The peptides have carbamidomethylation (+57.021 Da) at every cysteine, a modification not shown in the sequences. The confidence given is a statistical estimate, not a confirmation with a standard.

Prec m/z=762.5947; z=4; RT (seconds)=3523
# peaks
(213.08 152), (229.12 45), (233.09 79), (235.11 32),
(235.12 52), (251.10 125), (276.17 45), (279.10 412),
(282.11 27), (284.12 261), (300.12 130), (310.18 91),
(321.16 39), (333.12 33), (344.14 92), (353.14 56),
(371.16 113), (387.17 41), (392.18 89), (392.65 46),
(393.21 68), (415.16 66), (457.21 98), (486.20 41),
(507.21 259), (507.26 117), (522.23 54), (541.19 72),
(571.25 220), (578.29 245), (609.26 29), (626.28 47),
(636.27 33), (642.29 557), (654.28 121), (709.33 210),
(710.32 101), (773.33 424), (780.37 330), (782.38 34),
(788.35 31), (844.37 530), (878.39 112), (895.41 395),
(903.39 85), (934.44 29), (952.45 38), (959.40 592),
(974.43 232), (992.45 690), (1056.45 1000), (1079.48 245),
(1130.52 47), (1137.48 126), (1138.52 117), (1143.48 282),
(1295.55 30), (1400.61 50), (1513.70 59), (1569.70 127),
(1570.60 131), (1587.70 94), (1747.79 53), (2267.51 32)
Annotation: y2 = 310.18, y3 = 457.21, y4 = 571.25, y5 = 642.29, y6 = 773.33, y6++ = 387.17, y7 = 844.37, y8 = 959.40, y9 = 1056.45, y10 = 1143.48, b2 = 279.10, b3 = 392.18, b4 = 507.21, b5 = 654.28, b6 = 782.38, y3-CH4SO = 393.21, y4-CH4SO = 507.26, y5-CH4SO = 578.29, y6-CH4SO = 709.33, y7-CH4SO = 780.37, y9-CH4SO = 992.45, y10-CH4SO = 1079.48, b5-H2O = 636.27, b12-NH3 = 1400.61, b14-H2O = 1587.70, a2 = 251.10, a5 = 626.28, int(DL) = 229.12, int(PH) = 235.12, int(FK) = 276.17, int(SPD-H2O) = 282.11, int(PDA) = 284.12, int(SPD) = 300.12, int(ANM[Oxidation]) = 333.12, int(DLD) = 344.14, int(SPDA) = 371.16, int(PDAM) = 415.16, int(PDAMA) = 486.20, int(PHSAE) = 522.23, int(PHSAES) = 609.26
Rank 1: YDLDFKNPHSAESTWLSPDAMANM[Oxidation]YK
Confidence: 99%
Mods: oxidation on M24; Precursor error: +0.7 ppm; Share of listed intensity explained: 78%; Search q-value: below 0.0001

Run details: Organism: Schistosoma mansoni. Conditions of this sample: material: esophageal fragment; time: adult, 45 days after mouse infection. Peptides were generated by digestion with trypsin.